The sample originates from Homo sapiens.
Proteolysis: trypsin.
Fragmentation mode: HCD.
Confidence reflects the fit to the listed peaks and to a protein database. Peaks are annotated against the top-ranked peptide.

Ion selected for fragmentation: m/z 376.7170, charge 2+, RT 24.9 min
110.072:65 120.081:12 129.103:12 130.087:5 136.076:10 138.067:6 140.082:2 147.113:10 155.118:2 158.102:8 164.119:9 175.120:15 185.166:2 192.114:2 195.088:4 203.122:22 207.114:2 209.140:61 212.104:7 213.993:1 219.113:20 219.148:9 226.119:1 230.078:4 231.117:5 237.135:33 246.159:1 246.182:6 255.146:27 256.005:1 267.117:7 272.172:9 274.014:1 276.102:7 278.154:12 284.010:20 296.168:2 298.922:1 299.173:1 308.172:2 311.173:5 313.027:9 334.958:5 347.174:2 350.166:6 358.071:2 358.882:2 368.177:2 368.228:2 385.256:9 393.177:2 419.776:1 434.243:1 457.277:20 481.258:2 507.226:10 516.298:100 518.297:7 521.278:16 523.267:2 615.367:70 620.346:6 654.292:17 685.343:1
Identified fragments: y1 +R (175.120); y2 +P (272.172); y3 +L (385.256); y4 +M (516.298); y5 +V (615.367); b2 +HV (237.135); b3 +M (368.177); b4 +L (481.258); y2-NH3 (255.146); y3-NH3 (368.228); b3-H2O (350.166); a2 (209.140); int(VM-CO) (203.122); int(VM) (231.117); immonium H (110.072)
Candidate peptides:
#1 HVMLPR | 98%
Protein's organism: Homo sapiens
Observed mass: 751.419 Da
Residues whose order the peaks leave open: none